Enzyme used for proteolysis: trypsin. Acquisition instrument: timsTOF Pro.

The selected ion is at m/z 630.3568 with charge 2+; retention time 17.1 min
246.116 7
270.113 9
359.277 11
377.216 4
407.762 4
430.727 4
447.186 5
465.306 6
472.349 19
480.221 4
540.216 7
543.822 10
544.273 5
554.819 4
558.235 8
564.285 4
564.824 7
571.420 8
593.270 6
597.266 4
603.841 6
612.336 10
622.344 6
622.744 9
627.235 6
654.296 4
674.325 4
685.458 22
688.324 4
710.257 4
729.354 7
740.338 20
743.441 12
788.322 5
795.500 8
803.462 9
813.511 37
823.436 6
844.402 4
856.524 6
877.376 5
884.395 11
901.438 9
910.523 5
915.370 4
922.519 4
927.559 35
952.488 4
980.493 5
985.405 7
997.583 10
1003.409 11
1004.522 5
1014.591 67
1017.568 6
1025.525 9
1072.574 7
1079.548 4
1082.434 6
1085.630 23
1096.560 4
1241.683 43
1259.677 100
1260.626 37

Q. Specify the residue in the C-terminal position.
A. Lysine, symbol K.

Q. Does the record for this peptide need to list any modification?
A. Modifications to report: none.

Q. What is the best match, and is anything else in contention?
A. SSASNQNVLLVK (confidence 99%)

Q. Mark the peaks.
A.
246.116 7 ?
270.113 9 ?
359.277 11 ?
377.216 4 ?
407.762 4 ?
430.727 4 ?
447.186 5 b5
465.306 6 ?
472.349 19 y4
480.221 4 ?
540.216 7 ?
543.822 10 ?
544.273 5 ?
554.819 4 ?
558.235 8 ?
564.285 4 ?
564.824 7 ?
571.420 8 y5
593.270 6 ?
597.266 4 ?
603.841 6 ?
612.336 10 ?
622.344 6 ?
622.744 9 ?
627.235 6 ?
654.296 4 ?
674.325 4 ?
685.458 22 y6
688.324 4 ?
710.257 4 ?
729.354 7 ?
740.338 20 ?
743.441 12 ?
788.322 5 ?
795.500 8 ?
803.462 9 ?
813.511 37 y7
823.436 6 ?
844.402 4 ?
856.524 6 ?
877.376 5 ?
884.395 11 ?
901.438 9 b9
910.523 5 y8-NH3
915.370 4 ?
922.519 4 ?
927.559 35 y8
952.488 4 ?
980.493 5 ?
985.405 7 ?
997.583 10 ?
1003.409 11 ?
1004.522 5 ?
1014.591 67 y9
1017.568 6 ?
1025.525 9 ?
1072.574 7 ?
1079.548 4 ?
1082.434 6 ?
1085.630 23 y10
1096.560 4 b11-NH3
1241.683 43 ?
1259.677 100 ?
1260.626 37 ?

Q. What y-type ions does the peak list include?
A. y4, y5, y6, y7, y8, y9 and y10.

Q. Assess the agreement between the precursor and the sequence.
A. Against the calculated m/z of 630.3513, the error is +8.7 ppm.